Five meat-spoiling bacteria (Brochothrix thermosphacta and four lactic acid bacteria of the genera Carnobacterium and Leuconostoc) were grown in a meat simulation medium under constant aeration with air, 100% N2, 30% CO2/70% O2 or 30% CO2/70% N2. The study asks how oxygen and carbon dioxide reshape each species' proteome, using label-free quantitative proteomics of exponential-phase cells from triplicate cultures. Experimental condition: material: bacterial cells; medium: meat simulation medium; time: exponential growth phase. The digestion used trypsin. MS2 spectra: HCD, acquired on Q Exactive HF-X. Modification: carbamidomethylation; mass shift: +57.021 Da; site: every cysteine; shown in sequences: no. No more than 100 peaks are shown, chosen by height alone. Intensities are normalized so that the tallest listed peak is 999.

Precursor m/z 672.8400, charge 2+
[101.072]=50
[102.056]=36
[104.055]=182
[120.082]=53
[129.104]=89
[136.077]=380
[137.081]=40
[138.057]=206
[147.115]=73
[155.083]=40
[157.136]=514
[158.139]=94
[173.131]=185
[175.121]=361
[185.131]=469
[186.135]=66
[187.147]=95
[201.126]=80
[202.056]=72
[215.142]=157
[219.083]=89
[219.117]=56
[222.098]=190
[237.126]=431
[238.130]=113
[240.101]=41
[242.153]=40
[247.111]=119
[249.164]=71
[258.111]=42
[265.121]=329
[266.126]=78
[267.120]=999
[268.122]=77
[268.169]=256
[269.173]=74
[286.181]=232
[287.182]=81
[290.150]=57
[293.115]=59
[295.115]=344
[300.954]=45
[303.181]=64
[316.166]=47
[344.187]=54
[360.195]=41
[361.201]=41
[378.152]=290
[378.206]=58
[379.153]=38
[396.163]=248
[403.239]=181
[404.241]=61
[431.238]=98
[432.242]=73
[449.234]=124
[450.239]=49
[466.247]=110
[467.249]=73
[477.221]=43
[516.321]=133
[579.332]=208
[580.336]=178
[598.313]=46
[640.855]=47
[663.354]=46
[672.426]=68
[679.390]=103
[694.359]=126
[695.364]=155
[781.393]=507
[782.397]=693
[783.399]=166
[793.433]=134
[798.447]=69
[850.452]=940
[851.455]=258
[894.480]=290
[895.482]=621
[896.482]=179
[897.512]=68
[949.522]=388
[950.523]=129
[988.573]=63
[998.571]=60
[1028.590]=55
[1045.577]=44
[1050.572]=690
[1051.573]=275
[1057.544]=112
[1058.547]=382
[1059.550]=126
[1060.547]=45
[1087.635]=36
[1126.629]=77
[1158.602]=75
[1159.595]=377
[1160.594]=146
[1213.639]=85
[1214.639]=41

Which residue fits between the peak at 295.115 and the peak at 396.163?
Gap 101.048: threonine (T), residue mass 101.048.

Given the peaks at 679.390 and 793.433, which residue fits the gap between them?
The gap equals 114.043 and corresponds to asparagine (N), which has a residue mass of 114.043.

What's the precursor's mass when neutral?
In daltons, 1343.665, from (m/z − 1.00728) × 2.

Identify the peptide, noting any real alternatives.
MYTVGNYLLDR, 0.90

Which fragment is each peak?
| m/z | ion |
|---|---|
| 267.120 | a2 |
| 850.452 | y7 |
| 1050.572 | y9 |
| 949.522 | y8 |
| 136.077 | immonium Y |
| 175.121 | y1 |
| 295.115 | b2 |
| 378.152 | b3-H2O |
| 1051.573 | y9 M+1 |
| 851.455 | y7 M+1 |
| 396.163 | b3 |
| 104.055 | immonium M |
| 403.239 | y3 |
| 793.433 | y6 |
| 516.321 | y4 |
| 950.523 | y8 M+1 |
| 679.390 | y5 |
| 1213.639 | y10 |
| 268.122 | a2 M+1 |
| 404.241 | y3 M+1 |
| 290.150 | y2 |
| 598.313 | y10-H2O++ |
| 477.221 | b4-H2O |
| 1214.639 | y10 M+1 |
| 137.081 | immonium Y M+1 |
| 379.153 | b3-H2O M+1 |
Likely interfering peptide: ALTYLSDLYQR (2+, m/z 671.86): b2 185.131, b3 286.181, y2 303.181, y3 466.247, y4 579.332, y5 694.359, y6 781.393, y7 894.480, y8 1057.544, y9 1158.602